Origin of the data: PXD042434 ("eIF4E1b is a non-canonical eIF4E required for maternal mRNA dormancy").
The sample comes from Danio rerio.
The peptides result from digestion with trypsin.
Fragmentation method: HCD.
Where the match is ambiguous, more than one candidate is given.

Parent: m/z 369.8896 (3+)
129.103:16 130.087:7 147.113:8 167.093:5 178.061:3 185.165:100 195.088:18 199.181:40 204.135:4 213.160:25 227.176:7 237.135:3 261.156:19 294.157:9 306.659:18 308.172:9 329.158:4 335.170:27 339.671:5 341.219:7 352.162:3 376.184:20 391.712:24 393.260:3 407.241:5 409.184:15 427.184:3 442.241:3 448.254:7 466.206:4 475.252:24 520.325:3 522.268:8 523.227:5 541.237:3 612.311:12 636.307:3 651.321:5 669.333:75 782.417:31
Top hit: LVIIGHVDGGK
Chance of being right: 0.99
PTMs: none; Calculated mass: 1106.6448 Da; Mass error: +2.0 ppm; Protein: Elongation factor 1-alpha (eef1a1l3, Q7ZWA1); Taxon: Danio rerio; Neutral mass: 1106.647 Da; Specificity: one end was not made by the enzyme; Order taken from the database: L1-V2
Matched peaks: 129.103 is y1-H2O; 130.087 is y1-NH3; 147.113 is y1; 167.093 is int. GH-CO; 185.165 is a2; 195.088 is int. GH; 199.181 is int. II-CO; 204.135 is y2; 213.160 is b2; 227.176 is int. II; 237.135 is int. HV; 261.156 is y3; 294.157 is int. GHV; 306.659 is y6^2; 308.172 is int. IGH; 335.170 is y7^2; 352.162 is int. HVD; 376.184 is y4; 391.712 is y8^2; 407.241 is int. IGHV; 409.184 is int. GHVD; 448.254 is y9^2; 475.252 is y5; 612.311 is y6; 651.321 is y7-H2O; 669.333 is y7; 782.417 is y8